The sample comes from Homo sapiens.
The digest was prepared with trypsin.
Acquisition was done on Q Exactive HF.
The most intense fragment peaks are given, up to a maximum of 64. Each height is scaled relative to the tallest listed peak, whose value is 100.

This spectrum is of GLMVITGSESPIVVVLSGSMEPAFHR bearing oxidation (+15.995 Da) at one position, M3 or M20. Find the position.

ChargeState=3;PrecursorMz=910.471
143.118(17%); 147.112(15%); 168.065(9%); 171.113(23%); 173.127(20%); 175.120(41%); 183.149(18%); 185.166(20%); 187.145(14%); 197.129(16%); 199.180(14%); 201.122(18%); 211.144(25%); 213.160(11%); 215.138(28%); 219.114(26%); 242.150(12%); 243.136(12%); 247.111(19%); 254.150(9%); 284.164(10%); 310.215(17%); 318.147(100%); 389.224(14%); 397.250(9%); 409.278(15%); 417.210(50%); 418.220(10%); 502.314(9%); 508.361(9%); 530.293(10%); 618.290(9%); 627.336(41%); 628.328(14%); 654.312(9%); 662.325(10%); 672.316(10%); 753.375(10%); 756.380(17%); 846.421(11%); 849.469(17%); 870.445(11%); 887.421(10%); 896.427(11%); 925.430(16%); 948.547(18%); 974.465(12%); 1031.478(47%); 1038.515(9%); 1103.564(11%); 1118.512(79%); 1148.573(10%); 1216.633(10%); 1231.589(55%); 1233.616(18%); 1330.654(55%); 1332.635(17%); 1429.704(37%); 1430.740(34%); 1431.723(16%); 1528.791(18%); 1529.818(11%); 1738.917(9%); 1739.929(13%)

The peptide is GLM[+15.9949]VITGSESPIVVVLSGSMEPAFHR; the site is M3. What is seen for b3+ at 318.147, y10+ at 1118.512 and y12+ at 1330.654 fits M3 and does not fit M20.

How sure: near certain, 99%
Ions assigned:
a2+	143.118
b2+	171.113
int(LS-CO)	173.127
y1+	175.120
int(PI-CO)	183.149
int(VI-CO)	185.166
int(IT-CO)	187.145
int(IT-H2O)	197.129
int(LS)	201.122
int(PI)	211.144
int(VI)	213.160
int(IT)	215.138
int(AF)	219.114
int(M[+15.9949]V)	247.111
b3-CH4SO+	254.150
int(PIV)	310.215
b3+	318.147
a4+	389.224
int(PIVV)	409.278
b4+	417.210
b5+	530.293
y5+	627.336
y6+	756.380
y7+	887.421
y8+	974.465
y9+	1031.478
y10+	1118.512
y22-NH3++	1148.573
y11+	1231.589
y12+	1330.654
y13+	1429.704
y14+	1528.791
y16+	1738.917
y16+ iso1	1739.929